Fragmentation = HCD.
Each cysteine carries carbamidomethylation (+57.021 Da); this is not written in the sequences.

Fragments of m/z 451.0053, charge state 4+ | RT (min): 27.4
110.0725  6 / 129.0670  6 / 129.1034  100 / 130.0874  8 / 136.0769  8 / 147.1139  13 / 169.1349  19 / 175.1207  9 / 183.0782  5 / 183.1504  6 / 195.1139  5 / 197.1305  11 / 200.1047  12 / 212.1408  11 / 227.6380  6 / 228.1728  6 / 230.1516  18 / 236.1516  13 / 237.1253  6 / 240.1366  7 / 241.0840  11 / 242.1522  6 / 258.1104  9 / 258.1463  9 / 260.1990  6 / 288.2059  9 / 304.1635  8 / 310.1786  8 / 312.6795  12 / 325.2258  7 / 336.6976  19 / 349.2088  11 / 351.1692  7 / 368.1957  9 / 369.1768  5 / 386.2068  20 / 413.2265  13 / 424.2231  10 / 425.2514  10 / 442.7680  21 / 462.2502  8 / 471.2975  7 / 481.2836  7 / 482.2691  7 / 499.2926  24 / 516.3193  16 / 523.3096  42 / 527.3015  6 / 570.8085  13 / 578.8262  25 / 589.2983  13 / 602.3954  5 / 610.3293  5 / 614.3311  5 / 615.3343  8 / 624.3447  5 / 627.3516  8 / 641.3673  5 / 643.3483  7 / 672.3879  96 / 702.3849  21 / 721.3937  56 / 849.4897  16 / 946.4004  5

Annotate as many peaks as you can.
mz,ion
147.1139,y1+
310.1786,y2+
424.2231,y3+
624.3447,y5+
721.3937,y6+
849.4897,y7+
425.2514,y7++
523.3096,y9++
349.2088,y9+++
258.1463,b2+
386.2068,b3+
499.2926,b4+
627.3516,b5+
129.1034,y1-H2O+
130.0874,y1-NH3+
304.1635,y5-NH3++
578.8262,y10-H2O++
643.3483,y11-NH3++
240.1366,b2-H2O+
368.1957,b3-H2O+
369.1768,b3-NH3+
481.2836,b4-H2O+
482.2691,b4-NH3+
610.3293,b5-NH3+
230.1516,a2+
471.2975,a4+
325.2258,internal PVK
136.0769,immonium Y

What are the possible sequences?
KEQIQEPVKPTVNYK 99%

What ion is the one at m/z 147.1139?
m/z 147.1139 = y1+; the last residue (K), charge 1+.